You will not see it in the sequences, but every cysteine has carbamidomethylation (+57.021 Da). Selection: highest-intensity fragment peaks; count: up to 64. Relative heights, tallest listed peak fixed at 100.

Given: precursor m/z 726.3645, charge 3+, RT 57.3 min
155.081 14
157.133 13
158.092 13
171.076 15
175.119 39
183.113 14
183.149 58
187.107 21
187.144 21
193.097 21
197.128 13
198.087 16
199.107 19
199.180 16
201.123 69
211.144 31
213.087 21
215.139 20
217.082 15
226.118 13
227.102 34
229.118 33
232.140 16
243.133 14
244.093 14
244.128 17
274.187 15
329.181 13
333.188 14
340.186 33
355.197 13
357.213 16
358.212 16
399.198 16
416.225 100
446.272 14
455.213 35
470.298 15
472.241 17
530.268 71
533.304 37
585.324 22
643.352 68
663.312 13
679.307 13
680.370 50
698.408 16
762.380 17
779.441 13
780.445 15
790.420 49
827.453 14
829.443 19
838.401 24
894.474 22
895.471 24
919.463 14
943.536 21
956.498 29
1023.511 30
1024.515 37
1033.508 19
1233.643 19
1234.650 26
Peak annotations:
- 158.09: y1-NH3
- 175.12: y1
- 201.12: a2
- 215.14: int(IE-CO)
- 229.12: b2
- 232.14: y2
- 243.13: int(IE)
- 244.09: int(NE)
- 244.13: int(KD)
- 340.19: b3-NH3
- 357.21: b3
- 399.20: y4-NH3
- 416.23: y4
- 455.21: b4-NH3
- 470.30: int(IKDI)
- 472.24: b4
- 530.27: y5
- 585.32: b5
- 643.35: y6
- 698.41: b6
- 790.42: y7
- 827.45: b7
- 919.46: y8
- 956.50: b8
- 1033.51: y9
Candidate sequences:
  DIKDIIEETSNEFLNPSGR [very strong]
Chemical formula: C93H149N25O35 | Calculated monoisotopic mass: 2176.0648 Da | Share of listed intensity explained: 48% | From protein: Replication-associated recombination protein A (Cst_c13140, L7VJM3) | Organism: Thermoclostridium stercorarium | Residues whose order the peaks leave open: D1-I2, T9-S10, P16-S17

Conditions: Digestion enzyme: trypsin. Instrument: Q Exactive, HCD.